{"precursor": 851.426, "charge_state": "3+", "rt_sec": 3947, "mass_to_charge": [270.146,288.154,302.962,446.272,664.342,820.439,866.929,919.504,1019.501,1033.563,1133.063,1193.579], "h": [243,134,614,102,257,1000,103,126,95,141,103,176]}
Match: SSIINSLKQEQMC(cam)NVGVSMGLTR, probability 0.90
Mods: carbamidomethylation on C13 | Share of listed intensity explained: 80% | Protein: Guanine nucleotide-binding protein-like 3 (GNL3, Q9BVP2) | Protein positions: 268-290 | Measured neutral mass: 2551.256 Da | Residues whose order the peaks leave open: S1-I3, I4-N5, S6-M12, G16-V17, S18-M19, G20-R23
Peak identities:
446.272,y4
664.342,y6
820.439,y8
919.504,y9
1033.563,y10
1193.579,y11
1019.501,y18 2+
1133.063,y20 2+
288.154,b3
866.929,b15 2+
270.146,b3-H2O

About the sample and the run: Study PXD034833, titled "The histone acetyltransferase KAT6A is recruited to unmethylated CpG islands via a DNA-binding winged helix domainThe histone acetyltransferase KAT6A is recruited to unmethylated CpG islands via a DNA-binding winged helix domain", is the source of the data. The sample was prepared from Homo sapiens. The sample: strain: HEK293; material: cells; extract: FLAG immunoprecipitation. The digesting enzyme was trypsin. Note that the data were acquired on Q Exactive HF with HCD fragmentation.